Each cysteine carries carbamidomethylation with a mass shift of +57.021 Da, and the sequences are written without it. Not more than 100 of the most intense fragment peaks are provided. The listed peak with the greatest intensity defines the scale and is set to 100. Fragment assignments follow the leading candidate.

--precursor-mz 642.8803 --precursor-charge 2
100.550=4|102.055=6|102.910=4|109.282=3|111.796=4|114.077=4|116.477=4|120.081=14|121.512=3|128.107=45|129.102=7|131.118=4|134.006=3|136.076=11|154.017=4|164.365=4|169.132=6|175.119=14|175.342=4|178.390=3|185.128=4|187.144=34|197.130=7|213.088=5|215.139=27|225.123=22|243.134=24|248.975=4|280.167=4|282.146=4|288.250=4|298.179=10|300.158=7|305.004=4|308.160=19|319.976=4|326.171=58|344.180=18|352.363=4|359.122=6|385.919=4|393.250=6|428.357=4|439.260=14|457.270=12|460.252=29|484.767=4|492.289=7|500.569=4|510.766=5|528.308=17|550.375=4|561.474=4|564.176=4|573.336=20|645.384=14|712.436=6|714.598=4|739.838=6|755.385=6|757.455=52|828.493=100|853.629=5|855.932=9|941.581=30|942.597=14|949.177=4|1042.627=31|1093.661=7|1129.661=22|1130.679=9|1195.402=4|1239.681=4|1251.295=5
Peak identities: immonium E = 102.06, a1 = 128.11, y1 = 175.12, internal IA = 185.13, a2 = 215.14, b2-H2O = 225.12, b2 = 243.13, b3-H2O = 326.17, b3 = 344.18, b4-H2O = 439.26, b4 = 457.27, y4 = 460.25, b5 = 528.31, y5 = 573.34, y7 = 757.46, y8 = 828.49, y9 = 941.58, y10 = 1042.63, y11 = 1129.66
Rank 1: [Acetyl]-LSTIALALGVER
Match confidence: secure
PTMs: acetylation on the N-terminus; Calculated mass: 1283.7449 Da; Error: +0.9 ppm; Neutral mass: 1283.746 Da; Order not shown by the fragments: L6-A7, G9-E11

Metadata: Sample origin: Homo sapiens. Digestion of the proteins employed trypsin. MS/MS fragmentation: HCD.